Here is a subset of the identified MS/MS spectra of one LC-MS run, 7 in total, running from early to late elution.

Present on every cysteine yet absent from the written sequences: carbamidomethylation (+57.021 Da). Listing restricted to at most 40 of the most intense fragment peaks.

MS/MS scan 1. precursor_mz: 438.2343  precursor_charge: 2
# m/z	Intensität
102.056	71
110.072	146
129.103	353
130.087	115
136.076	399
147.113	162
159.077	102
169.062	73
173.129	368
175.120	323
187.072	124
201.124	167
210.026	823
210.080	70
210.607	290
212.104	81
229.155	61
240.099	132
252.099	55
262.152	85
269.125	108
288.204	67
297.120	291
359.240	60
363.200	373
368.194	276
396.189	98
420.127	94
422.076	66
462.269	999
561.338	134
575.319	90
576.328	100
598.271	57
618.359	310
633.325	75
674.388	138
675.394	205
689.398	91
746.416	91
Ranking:
1) EGAGVVTSR - confident
PTMs: none
Chemical formula: C35H62N12O14
Backbone bonds with an ion: 8 of 8
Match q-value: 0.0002
From protein: GM14349p (anon-WO0153538.36, Q9VAC1)
Annotated peaks: 102.056 a1 | 159.077 a2 | 169.062 b2-H2O | 173.129 VT-CO internal | 175.120 y1 | 187.072 b2 | 201.124 VT internal | 240.099 b3-H2O | 262.152 y2 | 297.120 b4-H2O | 363.200 y3 | 396.189 b5-H2O | 462.269 y4 | 561.338 y5 | 618.359 y6 | 689.398 y7 | 746.416 y8

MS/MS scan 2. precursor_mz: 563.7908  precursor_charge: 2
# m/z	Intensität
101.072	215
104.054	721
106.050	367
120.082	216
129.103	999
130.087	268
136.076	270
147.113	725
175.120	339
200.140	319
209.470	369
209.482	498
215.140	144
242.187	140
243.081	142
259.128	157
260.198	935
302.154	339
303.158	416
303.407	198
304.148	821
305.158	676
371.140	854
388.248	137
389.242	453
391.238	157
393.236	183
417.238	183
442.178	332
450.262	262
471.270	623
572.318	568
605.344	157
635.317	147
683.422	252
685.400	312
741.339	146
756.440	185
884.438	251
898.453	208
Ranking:
1) (pyro)-QMQALTPAQR - confident
PTMs: cyclisation to pyroglutamate on the N-terminus
Chemical formula: C47H79N15O15S
Backbone bonds with an ion: 6 of 9
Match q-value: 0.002
From protein: Delta-1-pyrroline-5-carboxylate synthase (P5CS, Q9VNW6)
Annotated peaks: 101.072 Q immonium | 104.054 M immonium | 175.120 y1 | 243.081 b2 | 371.140 b3 | 442.178 b4 | 471.270 y4 | 572.318 y5 | 685.400 y6 | 756.440 y7

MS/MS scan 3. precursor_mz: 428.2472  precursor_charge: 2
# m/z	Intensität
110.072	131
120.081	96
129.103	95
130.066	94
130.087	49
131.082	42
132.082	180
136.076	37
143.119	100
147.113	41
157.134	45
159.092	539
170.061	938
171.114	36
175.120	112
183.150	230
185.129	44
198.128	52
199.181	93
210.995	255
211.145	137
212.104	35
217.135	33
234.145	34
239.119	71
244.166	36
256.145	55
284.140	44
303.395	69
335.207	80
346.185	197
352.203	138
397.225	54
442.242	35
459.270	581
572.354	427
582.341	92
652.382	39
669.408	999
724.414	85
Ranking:
1) WPIIGNR - confident
PTMs: none
Chemical formula: C40H62N12O9
Backbone bonds with an ion: 5 of 6
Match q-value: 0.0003
From protein: Glycerol-3-phosphate dehydrogenase (Gpo1, Q7K569)
Annotated peaks: 143.119 IG-CO internal | 159.092 W immonium | 171.114 IG internal | 175.120 y1 | 183.150 PI-CO internal | 211.145 PI internal | 256.145 a2 | 284.140 b2 | 335.207 y6²⁺ | 346.185 y3 | 397.225 b3 | 442.242 y4-NH3 | 459.270 y4 | 572.354 y5 | 652.382 y6-NH3 | 669.408 y6

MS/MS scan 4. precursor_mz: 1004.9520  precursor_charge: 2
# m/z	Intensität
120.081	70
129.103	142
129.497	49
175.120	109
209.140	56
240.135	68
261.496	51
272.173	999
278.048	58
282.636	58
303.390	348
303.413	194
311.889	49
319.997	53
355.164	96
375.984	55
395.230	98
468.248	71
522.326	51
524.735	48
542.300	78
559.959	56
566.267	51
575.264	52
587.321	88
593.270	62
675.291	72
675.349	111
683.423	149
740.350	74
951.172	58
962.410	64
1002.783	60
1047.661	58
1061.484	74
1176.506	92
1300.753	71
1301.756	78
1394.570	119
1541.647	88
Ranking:
1) (pyro)-QKDIFSMDVTEEESDPR - confident
PTMs: cyclisation to pyroglutamate on the N-terminus
Chemical formula: C84H129N21O34S
Backbone bonds with an ion: 9 of 16
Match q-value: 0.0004
Annotated peaks: 120.081 F immonium | 175.120 y1 | 240.135 b2 | 272.173 y2 | 355.164 b3 | 468.248 b4 | 962.410 y8 | 1061.484 y9 | 1176.506 y10 | 1394.570 y12 | 1541.647 y13

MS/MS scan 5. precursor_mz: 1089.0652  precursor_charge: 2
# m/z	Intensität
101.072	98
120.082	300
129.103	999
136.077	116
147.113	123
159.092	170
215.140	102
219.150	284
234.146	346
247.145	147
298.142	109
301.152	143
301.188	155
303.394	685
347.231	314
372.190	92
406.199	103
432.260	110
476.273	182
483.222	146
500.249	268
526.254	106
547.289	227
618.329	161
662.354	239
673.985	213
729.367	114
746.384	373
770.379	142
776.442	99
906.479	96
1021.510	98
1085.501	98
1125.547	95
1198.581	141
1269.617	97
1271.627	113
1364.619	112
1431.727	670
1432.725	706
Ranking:
1) FVKGDAQPAEIDMLWEISK - probable
PTMs: none
Chemical formula: C99H153N23O30S
Backbone bonds with an ion: 12 of 18
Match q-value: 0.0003
From protein: NADH dehydrogenase [ubiquinone] flavoprotein 1, mitochondrial (ND-51, Q9VMI3)
Annotated peaks: 101.072 Q immonium | 120.082 F immonium | 129.103 y1-H2O | 147.113 y1 | 159.092 W immonium | 219.150 a2 | 234.146 y2 | 247.145 b2 | 298.142 PAE internal | 301.152 KGD internal | 347.231 y3 | 372.190 KGDA internal | 432.260 b4 | 476.273 y4 | 526.254 PAEID internal | 547.289 b5 | 618.329 b6 | 662.354 y5 | 729.367 b7-NH3 | 746.384 b7 | 906.479 y7 | 1021.510 y8 | 1271.627 b12 | 1431.727 y12 | 1432.725 y12 13C

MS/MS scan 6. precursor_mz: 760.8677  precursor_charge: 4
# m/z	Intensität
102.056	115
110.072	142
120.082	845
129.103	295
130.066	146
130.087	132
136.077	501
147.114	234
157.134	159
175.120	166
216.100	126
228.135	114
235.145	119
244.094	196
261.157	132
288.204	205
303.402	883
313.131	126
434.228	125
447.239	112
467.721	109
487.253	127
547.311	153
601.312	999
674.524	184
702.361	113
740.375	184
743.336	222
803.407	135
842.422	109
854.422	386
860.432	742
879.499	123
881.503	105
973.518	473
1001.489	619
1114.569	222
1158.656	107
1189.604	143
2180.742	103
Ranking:
1) GVFHGLENFINEANYM(ox)SQIGTTPGWGGK - probable
PTMs: oxidation on M16
Chemical formula: C136H198N36O42S
Backbone bonds with an ion: 12 of 27
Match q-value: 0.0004
From protein: Glutamate dehydrogenase, mitochondrial (Gdh, P54385)
Annotated peaks: 102.056 E immonium | 110.072 H immonium | 120.082 F immonium | 129.103 a2 | 130.087 y1-NH3 | 136.077 Y immonium | 147.114 y1 | 216.100 SQ internal | 228.135 IN internal | 244.094 EN internal | 261.157 y3 | 447.239 y4 | 601.312 y6 | 702.361 y7 | 740.375 b7 | 803.407 y8 | 842.422 y9-H2O | 854.422 b8 | 860.432 y9 | 973.518 y10 | 1001.489 b9 | 1114.569 b10

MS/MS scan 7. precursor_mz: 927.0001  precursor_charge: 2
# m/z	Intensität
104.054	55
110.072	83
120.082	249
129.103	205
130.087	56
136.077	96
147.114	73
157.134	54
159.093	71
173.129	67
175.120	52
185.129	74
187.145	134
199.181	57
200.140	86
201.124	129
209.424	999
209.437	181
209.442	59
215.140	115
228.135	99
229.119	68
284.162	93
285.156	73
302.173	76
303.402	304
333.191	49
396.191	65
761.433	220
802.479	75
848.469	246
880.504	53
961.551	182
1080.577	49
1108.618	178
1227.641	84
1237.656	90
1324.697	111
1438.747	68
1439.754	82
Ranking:
1) TLSLNSEFLSPFALSAR - confident
PTMs: none
Chemical formula: C84H133N21O26
Backbone bonds with an ion: 11 of 16
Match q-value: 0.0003
From protein: Protein phosphatase (Dmel\CG12091, Q9W0E2)
Annotated peaks: 120.082 F immonium | 175.120 y1 | 187.145 a2 | 215.140 b2 | 284.162 b3-H2O | 302.173 b3 | 333.191 y3 | 761.433 y7 | 848.469 y8 | 961.551 y9 | 1108.618 y10 | 1237.656 y11 | 1324.697 y12 | 1438.747 y13 | 1439.754 y13 13C

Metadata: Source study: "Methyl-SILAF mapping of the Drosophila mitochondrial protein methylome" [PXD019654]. The sample was obtained from Drosophila melanogaster. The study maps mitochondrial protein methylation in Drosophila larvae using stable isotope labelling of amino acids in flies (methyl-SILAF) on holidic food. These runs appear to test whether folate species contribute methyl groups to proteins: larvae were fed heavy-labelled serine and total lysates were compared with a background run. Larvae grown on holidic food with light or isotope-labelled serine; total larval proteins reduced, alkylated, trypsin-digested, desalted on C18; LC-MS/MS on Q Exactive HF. Protein cleavage by trypsin. Fragmentation | HCD.